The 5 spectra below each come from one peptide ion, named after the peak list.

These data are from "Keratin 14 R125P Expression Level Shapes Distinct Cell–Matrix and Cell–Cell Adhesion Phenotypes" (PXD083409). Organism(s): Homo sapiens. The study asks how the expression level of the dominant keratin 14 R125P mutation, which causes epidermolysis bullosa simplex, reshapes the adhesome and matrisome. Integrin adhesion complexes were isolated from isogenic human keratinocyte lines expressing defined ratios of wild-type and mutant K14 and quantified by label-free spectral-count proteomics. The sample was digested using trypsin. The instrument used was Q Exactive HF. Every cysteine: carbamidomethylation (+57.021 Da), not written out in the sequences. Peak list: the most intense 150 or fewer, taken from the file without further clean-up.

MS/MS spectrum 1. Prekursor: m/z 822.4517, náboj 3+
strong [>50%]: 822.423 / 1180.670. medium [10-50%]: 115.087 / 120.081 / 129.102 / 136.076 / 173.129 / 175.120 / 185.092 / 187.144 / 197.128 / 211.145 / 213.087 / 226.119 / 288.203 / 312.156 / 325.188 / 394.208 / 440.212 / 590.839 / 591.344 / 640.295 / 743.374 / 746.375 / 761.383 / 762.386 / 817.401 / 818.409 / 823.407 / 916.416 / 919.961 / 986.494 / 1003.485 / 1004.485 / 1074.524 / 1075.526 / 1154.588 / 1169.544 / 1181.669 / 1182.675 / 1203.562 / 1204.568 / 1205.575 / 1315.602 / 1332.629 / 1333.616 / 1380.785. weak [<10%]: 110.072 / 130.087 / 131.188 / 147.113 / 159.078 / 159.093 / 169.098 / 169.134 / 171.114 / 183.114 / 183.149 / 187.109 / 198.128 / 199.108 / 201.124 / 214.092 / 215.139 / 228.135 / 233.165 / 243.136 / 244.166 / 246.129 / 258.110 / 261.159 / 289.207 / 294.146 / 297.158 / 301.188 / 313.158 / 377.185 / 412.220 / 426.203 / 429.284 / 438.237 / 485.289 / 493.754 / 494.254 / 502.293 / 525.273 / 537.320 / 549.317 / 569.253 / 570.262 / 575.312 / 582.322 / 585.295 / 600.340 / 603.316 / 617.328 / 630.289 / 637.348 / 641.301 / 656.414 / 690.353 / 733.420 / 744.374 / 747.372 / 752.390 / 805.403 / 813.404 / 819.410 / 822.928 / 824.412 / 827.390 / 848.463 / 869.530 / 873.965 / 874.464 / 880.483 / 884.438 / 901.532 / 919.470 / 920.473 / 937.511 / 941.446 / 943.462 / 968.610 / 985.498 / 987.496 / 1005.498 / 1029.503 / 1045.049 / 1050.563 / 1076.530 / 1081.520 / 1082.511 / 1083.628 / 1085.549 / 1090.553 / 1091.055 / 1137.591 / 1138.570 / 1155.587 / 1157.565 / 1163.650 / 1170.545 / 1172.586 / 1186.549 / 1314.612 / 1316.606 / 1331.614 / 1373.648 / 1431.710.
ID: TPSFGISAPQVSIPDVNVNLKGPK - secure
Mods: none | Precursor mass error: +0.3 ppm | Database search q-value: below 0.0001
Identified fragments: immonium F 120.081 | y1-H2O 129.102 | y1-NH3 130.087 | y1 147.113 | a2 171.114 | b2 199.108 | y2 244.166 | APQ internal 297.158 | y3 301.188 | PDV internal 312.156 | PDV internal 13C 313.158 | PQV internal 325.188 | PQVS internal 412.220 | y4 429.284 | y11-NH3^2 582.322 | y11^2 590.839 | y11^2 13C 591.344 | b6 603.316 | y6 656.414 | b7 690.353 | b8-H2O 743.374 | b8-H2O 13C 744.374 | b8 761.383 | b8 13C 762.386 | y8 869.530 | b10 986.494 | b10 13C 987.496 | y10 1083.628 | b12-H2O 1154.588 | b12-H2O 13C 1155.587 | y11-NH3 1163.650 | b12 1172.586 | y11 1180.670 | y11 13C 1181.669 | y11 13C2 1182.675 | y13 1380.785

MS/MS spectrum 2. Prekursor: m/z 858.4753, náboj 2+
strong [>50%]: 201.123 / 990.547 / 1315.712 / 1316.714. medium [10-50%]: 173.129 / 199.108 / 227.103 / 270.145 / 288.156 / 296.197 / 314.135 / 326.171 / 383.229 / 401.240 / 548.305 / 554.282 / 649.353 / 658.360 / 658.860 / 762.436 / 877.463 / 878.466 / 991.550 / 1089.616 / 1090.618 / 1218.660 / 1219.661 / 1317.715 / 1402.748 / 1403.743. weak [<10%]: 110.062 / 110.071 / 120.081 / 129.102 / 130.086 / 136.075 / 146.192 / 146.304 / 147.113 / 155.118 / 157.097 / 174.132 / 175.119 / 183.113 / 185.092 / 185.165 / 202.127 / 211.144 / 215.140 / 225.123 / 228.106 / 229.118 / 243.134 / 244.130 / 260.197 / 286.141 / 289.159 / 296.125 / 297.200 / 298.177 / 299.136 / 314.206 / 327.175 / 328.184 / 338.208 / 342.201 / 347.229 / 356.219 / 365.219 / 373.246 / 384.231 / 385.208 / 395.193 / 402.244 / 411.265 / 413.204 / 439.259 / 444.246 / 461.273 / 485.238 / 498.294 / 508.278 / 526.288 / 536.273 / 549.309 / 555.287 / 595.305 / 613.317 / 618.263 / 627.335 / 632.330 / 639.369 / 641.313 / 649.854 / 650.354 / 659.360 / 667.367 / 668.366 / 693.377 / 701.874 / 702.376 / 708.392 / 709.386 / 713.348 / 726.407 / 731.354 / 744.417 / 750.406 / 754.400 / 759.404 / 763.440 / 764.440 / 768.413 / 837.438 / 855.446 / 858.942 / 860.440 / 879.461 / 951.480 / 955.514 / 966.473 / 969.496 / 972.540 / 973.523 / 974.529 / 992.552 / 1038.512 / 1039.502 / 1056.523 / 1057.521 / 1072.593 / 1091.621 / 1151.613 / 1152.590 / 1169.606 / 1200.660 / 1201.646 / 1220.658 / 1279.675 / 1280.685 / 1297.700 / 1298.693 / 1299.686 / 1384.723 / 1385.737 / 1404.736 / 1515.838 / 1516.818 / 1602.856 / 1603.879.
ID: LSLSPEVLDLTSNSLK - secure
Mods: none | Precursor mass error: +0.4 ppm | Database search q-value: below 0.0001
Identified fragments: y1-H2O 129.102 | y1-NH3 130.086 | y1 147.113 | SP-CO internal 157.097 | a2 173.129 | a2 13C 174.132 | b2-H2O 183.113 | SP internal 185.092 | PE-CO internal 199.108 | b2 201.123 | b2 13C 202.127 | LT internal 215.140 | PE internal 227.103 | PE internal 13C 228.106 | EV internal 229.118 | y2 260.197 | SLS-H2O internal 270.145 | SLS internal 288.156 | SLS internal 13C 289.159 | SPE-H2O internal 296.125 | b3-H2O 296.197 | b3-H2O 13C 297.200 | LSP internal 298.177 | SPE internal 314.135 | b3 314.206 | PEV internal 326.171 | PEV internal 13C 327.175 | VLD internal 328.184 | EVL internal 342.201 | y3 347.229 | a4 373.246 | b4-H2O 383.229 | b4-H2O 13C 384.231 | SLSP internal 385.208 | b4 401.240 | b4 13C 402.244 | SPEV internal 413.204 | PEVL internal 439.259 | y4-NH3 444.246 | y4 461.273 | b5 498.294 | y5 548.305 | y5 13C 549.309 | PEVLD internal 554.282 | PEVLD internal 13C 555.287 | b6 627.335 | y6-NH3 632.330 | y6 649.353 | y6 13C 650.354 | y12^2 658.360 | y12^2 13C 658.860 | y12^2 13C2 659.360 | PEVLDL internal 667.367 | PEVLDL internal 13C 668.366 | y13^2 701.874 | y13^2 13C 702.376 | b7-H2O 708.392 | b7 726.407 | y7 762.436 | y7 13C 763.440 | y7 13C2 764.440 | y8-NH3 860.440 | y8 877.463 | y8 13C 878.466 | y9-H2O 972.540 | y9-NH3 973.523 | y9-NH3 13C 974.529 | y9 990.547 | y9 13C 991.550 | y9 13C2 992.552 | y10-NH3 1072.593 | y10 1089.616 | y10 13C 1090.618 | y10 13C2 1091.621 | y11 1218.660 | y11 13C 1219.661 | y11 13C2 1220.658 | y12-H2O 1297.700 | y12-NH3 1298.693 | y12-NH3 13C 1299.686 | y12 1315.712 | y12 13C 1316.714 | y12 13C2 1317.715 | y13-H2O 1384.723 | y13-H2O 13C 1385.737 | y13 1402.748 | y13 13C 1403.743 | y13 13C2 1404.736 | y14 1515.838 | y15 1602.856

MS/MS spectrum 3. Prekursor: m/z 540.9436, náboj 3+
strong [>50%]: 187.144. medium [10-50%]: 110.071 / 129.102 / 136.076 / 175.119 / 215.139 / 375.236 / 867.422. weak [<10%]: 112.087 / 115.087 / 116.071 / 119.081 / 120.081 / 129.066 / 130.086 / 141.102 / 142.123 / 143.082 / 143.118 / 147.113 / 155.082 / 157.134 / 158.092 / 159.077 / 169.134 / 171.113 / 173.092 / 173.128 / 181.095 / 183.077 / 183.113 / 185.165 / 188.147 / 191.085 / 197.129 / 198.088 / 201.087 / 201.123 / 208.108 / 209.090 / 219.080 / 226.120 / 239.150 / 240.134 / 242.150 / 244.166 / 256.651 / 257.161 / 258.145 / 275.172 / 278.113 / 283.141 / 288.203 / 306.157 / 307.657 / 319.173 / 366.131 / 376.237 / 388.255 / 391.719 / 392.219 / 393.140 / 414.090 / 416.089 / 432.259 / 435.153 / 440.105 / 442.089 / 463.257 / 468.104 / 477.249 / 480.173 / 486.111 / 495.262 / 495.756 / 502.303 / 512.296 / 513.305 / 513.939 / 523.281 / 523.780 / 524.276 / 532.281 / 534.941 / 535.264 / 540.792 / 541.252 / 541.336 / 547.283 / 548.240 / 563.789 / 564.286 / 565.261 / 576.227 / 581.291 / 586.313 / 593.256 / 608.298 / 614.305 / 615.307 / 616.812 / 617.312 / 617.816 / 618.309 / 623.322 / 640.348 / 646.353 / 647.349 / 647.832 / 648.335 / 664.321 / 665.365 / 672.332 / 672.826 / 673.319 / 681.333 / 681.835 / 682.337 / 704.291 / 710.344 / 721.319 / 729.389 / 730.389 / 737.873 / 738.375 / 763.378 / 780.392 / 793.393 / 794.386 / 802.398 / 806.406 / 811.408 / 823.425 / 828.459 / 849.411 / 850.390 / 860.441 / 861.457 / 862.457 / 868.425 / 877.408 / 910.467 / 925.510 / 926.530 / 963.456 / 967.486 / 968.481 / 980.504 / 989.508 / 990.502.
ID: QPTPAHPVM(ox)VDLSGR - secure
Mods: oxidation on M9 | Precursor mass error: -0.0 ppm | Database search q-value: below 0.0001
Identified fragments: immonium H 110.071 | immonium R-NH3 112.087 | y1-NH3 158.092 | y1 175.119 | b2-H2O 208.108 | b2-NH3 209.090 | b2 226.120 | b6-H2O^2 307.657 | y3 319.173 | y4 432.259 | b5-H2O 477.249 | b5 495.262 | parent-H2O^3 534.941 | parent-NH3^3 535.264 | y5 547.283 | y10^2 563.789 | y10^2 13C 564.286 | b6-H2O 614.305 | b6-H2O 13C 615.307 | y6 646.353 | y12^2 647.832 | y12^2 13C 648.335 | y7-CH4SO 729.389 | y7-CH4SO 13C 730.389 | y14-H2O^2 737.873 | y14-H2O^2 13C 738.375 | y7 793.393 | b8-NH3 811.408 | y8-CH4SO 828.459 | y9-CH4SO 925.510 | y9 989.508

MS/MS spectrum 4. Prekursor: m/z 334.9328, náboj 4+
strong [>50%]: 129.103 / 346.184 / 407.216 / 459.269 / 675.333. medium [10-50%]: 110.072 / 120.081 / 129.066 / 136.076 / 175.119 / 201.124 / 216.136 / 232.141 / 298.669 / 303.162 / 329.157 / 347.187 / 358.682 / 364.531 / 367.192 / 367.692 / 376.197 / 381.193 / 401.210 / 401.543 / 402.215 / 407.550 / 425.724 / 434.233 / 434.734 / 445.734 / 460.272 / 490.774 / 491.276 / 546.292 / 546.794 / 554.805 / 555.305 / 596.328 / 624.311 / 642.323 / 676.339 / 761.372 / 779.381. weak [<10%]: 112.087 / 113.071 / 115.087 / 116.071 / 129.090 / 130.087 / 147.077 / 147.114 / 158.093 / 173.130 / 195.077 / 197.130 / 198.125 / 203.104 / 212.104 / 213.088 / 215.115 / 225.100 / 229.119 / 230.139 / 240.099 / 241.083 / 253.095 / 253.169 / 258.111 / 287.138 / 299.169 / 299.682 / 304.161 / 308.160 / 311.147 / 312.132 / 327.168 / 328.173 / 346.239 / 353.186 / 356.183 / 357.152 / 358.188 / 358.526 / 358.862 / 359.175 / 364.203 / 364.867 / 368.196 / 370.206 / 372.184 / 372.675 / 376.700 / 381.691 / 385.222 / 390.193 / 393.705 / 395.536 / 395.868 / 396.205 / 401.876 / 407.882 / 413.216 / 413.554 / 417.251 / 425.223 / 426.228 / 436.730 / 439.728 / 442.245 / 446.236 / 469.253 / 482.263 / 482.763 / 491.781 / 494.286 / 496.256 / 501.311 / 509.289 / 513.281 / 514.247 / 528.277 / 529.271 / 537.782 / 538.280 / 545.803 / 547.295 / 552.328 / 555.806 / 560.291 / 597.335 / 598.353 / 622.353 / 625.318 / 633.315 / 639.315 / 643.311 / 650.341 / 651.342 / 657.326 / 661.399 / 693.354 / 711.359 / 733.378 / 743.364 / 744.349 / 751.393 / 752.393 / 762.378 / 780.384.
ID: VEQIRDHINGR - secure
Mods: none | Precursor mass error: +1.0 ppm | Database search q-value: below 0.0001
Identified fragments: immonium H 110.072 | immonium R-NH3 112.087 | y1-NH3 158.093 | y1 175.119 | a2 201.124 | y2-NH3 215.115 | DH-CO internal 225.100 | b2 229.119 | y4^2 230.139 | y2 232.141 | EQ-H2O internal 240.099 | DH internal 253.095 | EQ internal 258.111 | y5^2 298.669 | y5^2 13C 299.169 | y3-H2O 328.173 | y3-NH3 329.157 | y3 346.184 | y3 13C 347.187 | y6^2 356.183 | y9^3 370.206 | IRD internal 385.222 | y10^3 413.216 | y10^3 13C 413.554 | y7-H2O^2 425.223 | y7-NH3^2 425.724 | y7-NH3^2 13C 426.228 | y7^2 434.233 | y7^2 13C 434.734 | b7^2 439.728 | y4-NH3 442.245 | y4 459.269 | y4 13C 460.272 | y8-NH3^2 482.263 | y8-NH3^2 13C 482.763 | y8^2 490.774 | y8^2 13C 491.276 | y8^2 13C2 491.781 | QIRD internal 513.281 | y9-H2O^2 545.803 | y9-NH3^2 546.292 | y9-NH3^2 13C 546.794 | y9-NH3^2 13C2 547.295 | y9^2 554.805 | y9^2 13C 555.305 | y9^2 13C2 555.806 | y5 596.328 | y5 13C 597.335 | y6 711.359

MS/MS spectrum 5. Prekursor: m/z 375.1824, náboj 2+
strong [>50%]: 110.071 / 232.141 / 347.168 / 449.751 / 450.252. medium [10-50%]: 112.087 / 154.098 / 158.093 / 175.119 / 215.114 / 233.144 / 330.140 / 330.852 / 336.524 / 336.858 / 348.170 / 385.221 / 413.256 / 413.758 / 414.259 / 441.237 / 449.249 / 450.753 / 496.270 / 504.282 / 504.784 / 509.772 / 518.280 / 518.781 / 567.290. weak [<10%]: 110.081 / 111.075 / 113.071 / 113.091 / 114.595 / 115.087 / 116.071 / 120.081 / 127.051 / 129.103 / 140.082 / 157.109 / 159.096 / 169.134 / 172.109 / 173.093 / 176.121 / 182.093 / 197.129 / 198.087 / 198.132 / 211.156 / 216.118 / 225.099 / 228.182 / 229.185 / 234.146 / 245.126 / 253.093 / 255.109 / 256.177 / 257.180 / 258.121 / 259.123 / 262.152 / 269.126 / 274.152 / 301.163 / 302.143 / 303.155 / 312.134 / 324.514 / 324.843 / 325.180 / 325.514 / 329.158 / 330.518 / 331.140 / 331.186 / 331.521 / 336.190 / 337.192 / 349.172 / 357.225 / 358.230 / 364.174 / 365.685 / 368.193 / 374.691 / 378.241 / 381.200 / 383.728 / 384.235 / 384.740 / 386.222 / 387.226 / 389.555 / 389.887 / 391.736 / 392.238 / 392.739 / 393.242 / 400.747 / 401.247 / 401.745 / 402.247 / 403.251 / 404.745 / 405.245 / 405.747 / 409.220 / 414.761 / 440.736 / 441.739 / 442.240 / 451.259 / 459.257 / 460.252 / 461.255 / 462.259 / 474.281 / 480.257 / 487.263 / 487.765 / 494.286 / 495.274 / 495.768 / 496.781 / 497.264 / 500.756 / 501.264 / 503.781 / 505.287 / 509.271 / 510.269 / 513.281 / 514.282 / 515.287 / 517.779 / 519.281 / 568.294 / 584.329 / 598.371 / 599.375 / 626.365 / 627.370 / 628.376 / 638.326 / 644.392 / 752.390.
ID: (pyro)-QASAFSR - probable
Mods: cyclisation to pyroglutamate on the N-terminus | Precursor mass error: -0.2 ppm | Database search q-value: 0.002
Identified fragments: immonium R-NH3 112.087 | immonium R-NH3 13C 113.091 | immonium F 120.081 | y1-H2O 157.109 | y1-NH3 158.093 | y1-NH3 13C 159.096 | y1 175.119 | y1 13C 176.121 | y2-NH3 245.126 | y2 262.152 | y3 409.220 | y4 480.257 | y5 567.290 | y5 13C 568.294 | y6 638.326